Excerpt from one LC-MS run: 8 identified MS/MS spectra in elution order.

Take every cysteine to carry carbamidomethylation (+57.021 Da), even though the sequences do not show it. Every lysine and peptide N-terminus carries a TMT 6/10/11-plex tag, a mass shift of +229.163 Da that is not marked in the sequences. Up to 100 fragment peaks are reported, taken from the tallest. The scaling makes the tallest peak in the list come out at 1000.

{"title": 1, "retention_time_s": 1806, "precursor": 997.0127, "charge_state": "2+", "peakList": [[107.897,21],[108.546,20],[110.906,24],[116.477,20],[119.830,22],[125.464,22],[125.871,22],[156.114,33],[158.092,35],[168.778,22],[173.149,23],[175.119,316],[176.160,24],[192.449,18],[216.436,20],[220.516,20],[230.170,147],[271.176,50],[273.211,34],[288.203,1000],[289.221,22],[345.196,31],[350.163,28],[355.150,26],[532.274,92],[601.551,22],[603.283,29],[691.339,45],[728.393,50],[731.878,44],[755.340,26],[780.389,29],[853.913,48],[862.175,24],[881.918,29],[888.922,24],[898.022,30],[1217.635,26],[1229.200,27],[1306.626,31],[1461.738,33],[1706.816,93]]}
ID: DEEGKELSDEDIR (0.90)
Calculated monoisotopic mass: 1992.0053 Da; Protein match: Cytochrome P450, family 4, subfamily f, polypeptide 39 (Cyp4f39, Q8BGU0); Taxon: Mus musculus
Ion assignments:
158.092,y1-NH3
175.119,y1
230.170,cleaved tag
271.176,y2-NH3
288.203,y2
345.196,b1
532.274,y4
603.283,b3
1461.738,b9

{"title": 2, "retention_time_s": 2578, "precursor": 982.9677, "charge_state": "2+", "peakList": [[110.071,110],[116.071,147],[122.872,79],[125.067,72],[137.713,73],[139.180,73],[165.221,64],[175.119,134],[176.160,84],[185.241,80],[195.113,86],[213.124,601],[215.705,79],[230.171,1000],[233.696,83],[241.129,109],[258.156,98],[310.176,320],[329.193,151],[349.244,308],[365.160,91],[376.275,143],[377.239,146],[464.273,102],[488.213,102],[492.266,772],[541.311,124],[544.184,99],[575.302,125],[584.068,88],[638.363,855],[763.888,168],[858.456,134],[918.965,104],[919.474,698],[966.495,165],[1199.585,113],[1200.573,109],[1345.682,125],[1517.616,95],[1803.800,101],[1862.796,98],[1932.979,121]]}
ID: FDM(+15.99)LM(+15.99)SPEDTRAPPP (0.90)
Calculated monoisotopic mass: 1963.9222 Da; Protein match: Leucine-rich repeat-containing protein 20 (Lrrc20, Q8CI70); Taxon: Mus musculus
Ion assignments:
116.071,y1
195.113,y2-H2O
213.124,y2
230.171,cleaved tag
310.176,y3
329.193,internal TRA
349.244,a1
377.239,b1
464.273,a2
492.266,b2
575.302,b3-CH4SO
638.363,y6

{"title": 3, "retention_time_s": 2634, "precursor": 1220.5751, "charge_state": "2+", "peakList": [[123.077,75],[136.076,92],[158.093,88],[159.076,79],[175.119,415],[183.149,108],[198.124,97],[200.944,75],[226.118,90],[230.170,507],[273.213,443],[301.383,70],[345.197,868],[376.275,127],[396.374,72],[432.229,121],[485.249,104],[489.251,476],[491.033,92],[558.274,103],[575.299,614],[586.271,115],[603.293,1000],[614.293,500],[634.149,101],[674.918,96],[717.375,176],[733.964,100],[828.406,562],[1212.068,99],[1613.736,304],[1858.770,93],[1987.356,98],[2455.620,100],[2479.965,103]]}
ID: DSGNPQPLVNAQCTDEFYR (0.90)
Calculated monoisotopic mass: 2439.1328 Da; Protein match: Transient receptor potential cation channel subfamily V member 2 (Trpv2, Q9WTR1); Taxon: Mus musculus
Ion assignments:
136.076,imm(Y)
158.093,y1-NH3
175.119,y1
198.124,internal PQ-CO
226.118,internal PQ
230.170,cleaved tag
345.197,b1
432.229,b2
485.249,y3
489.251,b3
575.299,a4
586.271,b4-NH3
603.293,b4
614.293,y4
828.406,b6
1212.068,p-NH3^2+

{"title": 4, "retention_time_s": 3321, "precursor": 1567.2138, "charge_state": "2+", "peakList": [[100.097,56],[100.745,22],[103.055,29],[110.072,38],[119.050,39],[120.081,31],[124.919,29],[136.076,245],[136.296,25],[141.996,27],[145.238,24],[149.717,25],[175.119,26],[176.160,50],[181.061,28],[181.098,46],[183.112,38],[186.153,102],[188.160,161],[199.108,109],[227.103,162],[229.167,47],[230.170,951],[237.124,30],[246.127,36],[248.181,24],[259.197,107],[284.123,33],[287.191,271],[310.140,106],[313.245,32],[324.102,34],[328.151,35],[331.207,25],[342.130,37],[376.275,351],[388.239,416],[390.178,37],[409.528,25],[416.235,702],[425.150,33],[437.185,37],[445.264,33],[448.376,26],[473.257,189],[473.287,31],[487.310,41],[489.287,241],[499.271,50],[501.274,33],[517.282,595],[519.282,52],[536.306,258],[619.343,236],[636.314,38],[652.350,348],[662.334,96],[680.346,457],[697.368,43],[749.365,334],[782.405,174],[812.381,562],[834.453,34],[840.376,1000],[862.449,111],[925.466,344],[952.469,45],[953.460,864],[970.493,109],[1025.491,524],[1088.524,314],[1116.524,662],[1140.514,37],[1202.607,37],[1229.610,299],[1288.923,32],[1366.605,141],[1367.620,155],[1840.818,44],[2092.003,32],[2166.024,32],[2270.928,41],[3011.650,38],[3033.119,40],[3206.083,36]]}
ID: GETYCLYLPETFPEDGGEYM(+15.99)CK (0.90)
Calculated monoisotopic mass: 3132.4172 Da; Protein match: Nexilin (Nexn, Q7TPW1); Taxon: Mus musculus
Ion assignments:
120.081,imm(F)
136.076,imm(Y)
199.108,internal PE-CO
227.103,internal PE
230.170,cleaved tag
259.197,a1
287.191,b1
310.140,internal PET-H2O
324.102,internal YC
328.151,internal PET
342.130,internal PED
376.275,y1
388.239,a2
416.235,b2
425.150,internal TYC
437.185,internal YCL
489.287,a3
499.271,b3-H2O
517.282,b3
519.282,y2-NH3
536.306,y2
619.343,y3-CH4SO
652.350,a4
662.334,b4-H2O
680.346,b4
782.405,y4-CH4SO
812.381,a5
840.376,b5
925.466,a6
953.460,b6
1025.491,y7-CH4SO
1088.524,a7
1116.524,b7
1140.514,y8-CH4SO
1229.610,b8
1840.818,y14-CH4SO

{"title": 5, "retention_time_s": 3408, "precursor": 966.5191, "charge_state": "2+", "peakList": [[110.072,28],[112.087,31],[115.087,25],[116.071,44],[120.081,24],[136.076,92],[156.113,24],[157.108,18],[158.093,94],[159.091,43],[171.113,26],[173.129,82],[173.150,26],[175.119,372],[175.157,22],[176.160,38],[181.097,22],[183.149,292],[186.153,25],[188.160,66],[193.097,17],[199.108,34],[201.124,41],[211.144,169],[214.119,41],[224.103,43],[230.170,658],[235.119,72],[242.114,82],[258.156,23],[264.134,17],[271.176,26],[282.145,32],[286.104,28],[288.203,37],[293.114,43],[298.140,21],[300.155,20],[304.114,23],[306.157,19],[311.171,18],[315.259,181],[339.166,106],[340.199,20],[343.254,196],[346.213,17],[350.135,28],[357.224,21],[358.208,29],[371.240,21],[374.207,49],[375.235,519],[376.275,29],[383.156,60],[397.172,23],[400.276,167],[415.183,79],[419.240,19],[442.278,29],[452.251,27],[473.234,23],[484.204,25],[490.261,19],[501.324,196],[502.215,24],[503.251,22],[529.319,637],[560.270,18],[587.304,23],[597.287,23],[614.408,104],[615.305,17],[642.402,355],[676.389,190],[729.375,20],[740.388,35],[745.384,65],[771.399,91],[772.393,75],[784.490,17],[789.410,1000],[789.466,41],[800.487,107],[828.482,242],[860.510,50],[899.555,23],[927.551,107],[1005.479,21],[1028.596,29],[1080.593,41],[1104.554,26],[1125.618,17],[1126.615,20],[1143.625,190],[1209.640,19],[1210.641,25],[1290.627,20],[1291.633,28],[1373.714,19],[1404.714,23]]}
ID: LGELWVTDPTTDSLR (0.99)
Calculated monoisotopic mass: 1931.0203 Da
Ion assignments:
112.087,imm(R-NH3)
157.108,y1-H2O
158.093,y1-NH3
159.091,imm(W)
171.113,internal PT-CO
173.129,internal VT-CO
175.119,y1
181.097,internal PT-H2O
199.108,internal PT
201.124,internal VT
230.170,cleaved tag
271.176,y2-NH3
282.145,internal GEL-H2O
286.104,internal TDS-H2O
288.203,y2
300.155,internal GEL
304.114,internal TDS
315.259,a1
343.254,b1
357.224,y3-H2O
358.208,y3-NH3
375.235,y3
400.276,b2
415.183,internal TDPT
473.234,y4-NH3
490.261,y4
501.324,a3
502.215,internal PTTDS
503.251,y9^2+
529.319,b3
614.408,a4
642.402,b4
771.399,y7-H2O
789.410,y7
800.487,a5
828.482,b5
899.555,a6
927.551,b6
1005.479,y9
1028.596,b7
1104.554,y10
1125.618,b8-H2O
1126.615,b8-H2O M+1
1143.625,b8
1290.627,y11
1291.633,y11 M+1

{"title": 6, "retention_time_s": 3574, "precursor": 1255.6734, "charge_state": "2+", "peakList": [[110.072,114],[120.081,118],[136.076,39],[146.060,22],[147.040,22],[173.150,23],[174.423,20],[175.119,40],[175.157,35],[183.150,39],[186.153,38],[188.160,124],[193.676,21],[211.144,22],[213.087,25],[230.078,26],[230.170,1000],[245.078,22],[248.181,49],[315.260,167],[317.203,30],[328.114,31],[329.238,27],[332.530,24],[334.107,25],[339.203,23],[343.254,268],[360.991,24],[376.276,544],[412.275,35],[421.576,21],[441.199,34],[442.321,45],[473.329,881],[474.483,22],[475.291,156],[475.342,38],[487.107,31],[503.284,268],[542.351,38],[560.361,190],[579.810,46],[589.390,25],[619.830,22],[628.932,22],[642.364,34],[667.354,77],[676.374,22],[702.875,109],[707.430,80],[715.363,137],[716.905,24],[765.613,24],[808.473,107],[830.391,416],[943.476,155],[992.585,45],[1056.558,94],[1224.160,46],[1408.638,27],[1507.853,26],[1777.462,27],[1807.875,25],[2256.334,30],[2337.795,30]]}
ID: LCPDDLITVM(+15.99)DAITFSPK (0.99)
Calculated monoisotopic mass: 2509.3214 Da; Protein match: Neuroblastoma amplified sequence (Nbas, E9Q411); Taxon: Mus musculus
Ion assignments:
120.081,imm(F)
213.087,internal PD
230.170,cleaved tag
315.260,a1
328.114,internal PDD
334.107,internal M(+15.99)DA
343.254,b1
376.276,y1
441.199,internal PDDL
473.329,y2
475.291,a2
503.284,b2
542.351,y3-H2O
560.361,y3
707.430,y4
715.363,b4
808.473,y5
830.391,b5
943.476,b6
1056.558,b7

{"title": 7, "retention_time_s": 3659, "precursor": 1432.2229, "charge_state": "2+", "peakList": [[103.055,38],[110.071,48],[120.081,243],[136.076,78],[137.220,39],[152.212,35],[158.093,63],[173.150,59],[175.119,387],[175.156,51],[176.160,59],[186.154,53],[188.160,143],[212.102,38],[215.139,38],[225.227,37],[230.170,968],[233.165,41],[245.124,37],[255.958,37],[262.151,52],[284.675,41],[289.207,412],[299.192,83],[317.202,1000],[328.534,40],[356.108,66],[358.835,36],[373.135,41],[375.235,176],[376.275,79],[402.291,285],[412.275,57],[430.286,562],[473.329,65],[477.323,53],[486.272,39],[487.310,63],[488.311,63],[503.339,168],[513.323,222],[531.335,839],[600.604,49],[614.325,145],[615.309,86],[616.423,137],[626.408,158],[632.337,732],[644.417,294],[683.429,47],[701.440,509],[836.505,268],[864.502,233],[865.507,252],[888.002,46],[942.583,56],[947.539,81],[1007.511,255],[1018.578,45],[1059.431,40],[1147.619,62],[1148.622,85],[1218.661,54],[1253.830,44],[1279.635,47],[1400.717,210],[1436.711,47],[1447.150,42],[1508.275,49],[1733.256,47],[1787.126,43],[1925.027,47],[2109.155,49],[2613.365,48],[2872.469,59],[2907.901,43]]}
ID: SLTLGYM(+15.99)AEAFGVGVDFIDQELSR (0.90)
Calculated monoisotopic mass: 2862.4313 Da; Protein match: 26S proteasome non-ATPase regulatory subunit 6 (Psmd6, Q99JI4); Taxon: Mus musculus
Ion assignments:
120.081,imm(F)
136.076,imm(Y)
158.093,y1-NH3
175.119,y1
215.139,internal LT
230.170,cleaved tag
245.124,y2-NH3
262.151,y2
289.207,a1
317.202,b1
373.135,internal DQE
375.235,y3
402.291,a2
412.275,b2-H2O
430.286,b2
486.272,y4-H2O
503.339,a3
513.323,b3-H2O
531.335,b3
614.325,y5-H2O
615.309,y5-NH3
616.423,a4
626.408,b4-H2O
632.337,y5
644.417,b4
683.429,b5-H2O
701.440,b5
836.505,a6
864.502,b6
865.507,b6 M+1
947.539,b7-CH4SO
1007.511,y8
1018.578,b8-CH4SO
1147.619,b9-CH4SO
1148.622,b9-CH4SO M+1
1218.661,b10-CH4SO

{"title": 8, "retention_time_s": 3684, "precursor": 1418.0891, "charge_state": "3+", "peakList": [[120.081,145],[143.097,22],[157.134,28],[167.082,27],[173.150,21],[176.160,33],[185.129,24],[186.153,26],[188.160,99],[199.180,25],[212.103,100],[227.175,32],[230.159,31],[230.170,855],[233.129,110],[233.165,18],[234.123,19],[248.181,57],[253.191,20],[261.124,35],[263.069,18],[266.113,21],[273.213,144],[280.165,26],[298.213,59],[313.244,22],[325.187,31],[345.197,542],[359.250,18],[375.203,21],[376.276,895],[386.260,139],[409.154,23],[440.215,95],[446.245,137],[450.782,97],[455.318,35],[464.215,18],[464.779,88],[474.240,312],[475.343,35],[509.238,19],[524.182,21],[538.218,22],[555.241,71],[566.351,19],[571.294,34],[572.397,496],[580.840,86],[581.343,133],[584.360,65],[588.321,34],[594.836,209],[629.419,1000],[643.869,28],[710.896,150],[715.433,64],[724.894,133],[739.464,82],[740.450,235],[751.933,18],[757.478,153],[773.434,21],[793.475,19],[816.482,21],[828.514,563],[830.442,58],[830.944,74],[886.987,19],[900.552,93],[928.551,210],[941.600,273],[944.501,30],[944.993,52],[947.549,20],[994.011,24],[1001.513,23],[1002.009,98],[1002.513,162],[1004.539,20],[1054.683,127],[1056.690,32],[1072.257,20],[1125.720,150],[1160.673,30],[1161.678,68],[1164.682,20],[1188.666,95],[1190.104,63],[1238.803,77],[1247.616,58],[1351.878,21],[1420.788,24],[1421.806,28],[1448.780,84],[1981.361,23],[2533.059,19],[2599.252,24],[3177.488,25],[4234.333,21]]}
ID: DEPKPYPYPNLDDFLDDM(+15.99)NFLLALIAQGPVK (0.99)
Calculated monoisotopic mass: 4251.2422 Da; Protein match: AMP deaminase 1 (Ampd1, Q3V1D3); Taxon: Mus musculus
Ion assignments:
120.081,imm(F)
157.134,internal LA-CO
185.129,internal LA
199.180,internal LL-CO
212.103,internal PN
227.175,internal LL
230.170,cleaved tag
233.129,internal PY-CO
261.124,internal PY
263.069,internal DM(+15.99)
298.213,internal LLA
325.187,internal PNL
345.197,b1
359.250,y1-NH3
375.203,internal NFL
376.276,y1
409.154,internal M(+15.99)NF
440.215,internal PNLD
446.245,a2
455.318,internal PK
464.779,b4^2+
474.240,b2
475.343,y2
524.182,internal DM(+15.99)NF
555.241,internal PNLDD
566.351,internal EPK-H2O
571.294,b3
572.397,y3
584.360,internal EPK
594.836,b6^2+
629.419,y4
715.433,internal PKPY
724.894,b8^2+
740.450,y5-NH3
757.478,y5
828.514,y6
830.442,b10^2+
830.944,b10^2+ M+1
886.987,b11^2+
900.552,a4
928.551,b4
941.600,y7
944.501,b12^2+
1002.009,b13^2+
1002.513,b13^2+ M+1
1054.683,y8
1125.720,y9
1160.673,a6
1188.666,b6
1238.803,y10
1351.878,y11
1420.788,a8
1448.780,b8

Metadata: Organism: Mus musculus. Digestion: trypsin. Setup: Q Exactive, HCD.